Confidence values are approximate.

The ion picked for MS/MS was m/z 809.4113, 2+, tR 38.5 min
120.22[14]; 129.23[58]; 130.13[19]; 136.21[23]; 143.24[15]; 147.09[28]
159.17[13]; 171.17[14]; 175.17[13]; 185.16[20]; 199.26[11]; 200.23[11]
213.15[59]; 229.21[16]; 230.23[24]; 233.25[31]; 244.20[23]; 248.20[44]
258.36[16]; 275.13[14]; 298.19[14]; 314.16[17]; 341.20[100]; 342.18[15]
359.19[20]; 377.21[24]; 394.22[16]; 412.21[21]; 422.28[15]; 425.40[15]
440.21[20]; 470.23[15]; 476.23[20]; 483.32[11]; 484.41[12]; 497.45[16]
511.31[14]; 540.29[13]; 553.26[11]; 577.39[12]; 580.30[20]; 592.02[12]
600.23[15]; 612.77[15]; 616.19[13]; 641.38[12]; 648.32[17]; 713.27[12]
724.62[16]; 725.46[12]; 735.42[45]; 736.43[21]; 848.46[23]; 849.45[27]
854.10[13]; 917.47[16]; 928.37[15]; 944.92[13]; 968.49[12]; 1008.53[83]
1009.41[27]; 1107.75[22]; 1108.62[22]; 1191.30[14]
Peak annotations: nothing assigned
Leading candidate: no reliable match
Neutral mass: 1616.808 Da

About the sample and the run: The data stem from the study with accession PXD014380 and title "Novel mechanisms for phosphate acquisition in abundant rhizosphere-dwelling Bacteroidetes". The biological source of the sample is Flavobacterium sp. 316. Recorded for this sample: strain: DSM2064 (UW101); treatment: phosphate replete; dose: 1.4 mM KH2PO4; medium: Minimal A medium with glucose. Proteins were proteolysed with trypsin. The mass spectrometer used for acquisition was Orbitrap Fusion ETD. Fragment m/z values are accurate only to about 0.5.